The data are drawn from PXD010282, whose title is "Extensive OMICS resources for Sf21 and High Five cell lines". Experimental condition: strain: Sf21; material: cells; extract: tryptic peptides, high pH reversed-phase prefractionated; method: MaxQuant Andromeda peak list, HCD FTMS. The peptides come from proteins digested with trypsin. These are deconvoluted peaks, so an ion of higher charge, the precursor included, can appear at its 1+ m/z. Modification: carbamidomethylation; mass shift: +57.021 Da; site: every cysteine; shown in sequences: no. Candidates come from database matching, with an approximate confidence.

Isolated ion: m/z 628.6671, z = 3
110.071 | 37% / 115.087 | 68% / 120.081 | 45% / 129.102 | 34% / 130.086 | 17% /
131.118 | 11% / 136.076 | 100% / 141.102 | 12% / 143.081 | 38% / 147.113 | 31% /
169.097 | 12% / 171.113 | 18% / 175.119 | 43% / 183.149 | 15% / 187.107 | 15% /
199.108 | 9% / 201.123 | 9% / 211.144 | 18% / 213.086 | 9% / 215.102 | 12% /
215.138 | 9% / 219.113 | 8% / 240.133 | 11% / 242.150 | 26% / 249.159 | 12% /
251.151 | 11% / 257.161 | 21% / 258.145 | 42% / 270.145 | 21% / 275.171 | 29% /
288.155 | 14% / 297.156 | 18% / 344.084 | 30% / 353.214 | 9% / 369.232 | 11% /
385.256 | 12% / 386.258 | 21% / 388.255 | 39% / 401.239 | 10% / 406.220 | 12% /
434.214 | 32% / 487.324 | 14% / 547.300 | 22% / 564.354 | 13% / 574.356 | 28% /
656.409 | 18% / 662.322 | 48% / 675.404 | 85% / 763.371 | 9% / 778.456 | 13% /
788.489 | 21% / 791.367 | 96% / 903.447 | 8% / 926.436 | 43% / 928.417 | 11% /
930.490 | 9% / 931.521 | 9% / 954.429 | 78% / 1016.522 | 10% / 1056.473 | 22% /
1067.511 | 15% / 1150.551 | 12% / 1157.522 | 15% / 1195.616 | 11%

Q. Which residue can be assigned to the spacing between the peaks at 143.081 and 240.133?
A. The residue mass of proline (P) is 97.053, which matches the gap of 97.052.

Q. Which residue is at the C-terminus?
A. It is lysine (K).

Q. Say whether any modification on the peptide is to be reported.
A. Nope.

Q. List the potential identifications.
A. AAPAQHIDEYITSVLQK
Probability: 99%

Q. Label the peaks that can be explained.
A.
H immonium 110.071
a_2 115.087
y_1-H2O 129.102
y_1-NH3 130.086
Y immonium 136.076
b_2 143.081
y_1 147.113
b_3 240.133
y_2-H2O 257.161
y_2-NH3 258.145
int TSV-H2O 270.145
y_2 275.171
int TSV 288.155
int PAQ 297.156
y_3 388.255
int ITSV 401.239
int PAQH 434.214
y_4 487.324
int PAQHI 547.300
y_5 574.356
int PAQHID 662.322
y_6 675.404
y_7 788.489
y_10 1195.616

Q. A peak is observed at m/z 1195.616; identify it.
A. The peak at m/z 1195.616 is the ion y_10, which here means the last 10 residues (DEYITSVLQK), charge 1+.

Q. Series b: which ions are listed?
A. b2 and b3.

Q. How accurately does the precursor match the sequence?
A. We calculate m/z 628.6669, so the error is +0.3 ppm.